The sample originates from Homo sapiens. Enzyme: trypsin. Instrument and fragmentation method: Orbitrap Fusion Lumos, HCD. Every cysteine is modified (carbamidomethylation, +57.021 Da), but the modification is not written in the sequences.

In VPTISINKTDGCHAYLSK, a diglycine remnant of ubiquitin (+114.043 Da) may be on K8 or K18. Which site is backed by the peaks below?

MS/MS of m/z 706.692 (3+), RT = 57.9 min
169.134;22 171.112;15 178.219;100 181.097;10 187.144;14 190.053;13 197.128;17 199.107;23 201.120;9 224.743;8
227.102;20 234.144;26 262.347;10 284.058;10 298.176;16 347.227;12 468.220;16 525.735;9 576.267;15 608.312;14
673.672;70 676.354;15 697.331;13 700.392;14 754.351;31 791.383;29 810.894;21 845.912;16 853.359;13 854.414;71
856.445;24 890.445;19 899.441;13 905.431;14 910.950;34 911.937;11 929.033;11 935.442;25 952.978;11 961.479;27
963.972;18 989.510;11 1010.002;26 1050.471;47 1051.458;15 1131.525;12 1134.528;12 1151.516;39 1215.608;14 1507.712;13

The fragment evidence, y2 at 234.144, y9 at 1050.471 and y10 at 1151.516, agrees with K8 but not with K18. The site turns out to be K8: VPTISINK[+114.0429]TDGCHAYLSK.

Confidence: 0.99
Fragment annotation: a2 169.134; int(PT-28) 171.112; int(PT-18) 181.097; b2 197.128; int(PT) 199.107; y2 234.144; b3 298.176; y3 347.227; y8(2+) 468.220; y9(2+) 525.735; y10(2+) 576.267; y17(3+) 673.672; y11(2+) 697.331; y12(2+) 754.351; y13(2+) 810.894; y14-17(2+) 845.912; y14(2+) 854.414; y15(2+) 910.950; y8 935.442; y16-17(2+) 952.978; y16(2+) 961.479; y17(2+) 1010.002; y9 1050.471; y10 1151.516; y12 1507.712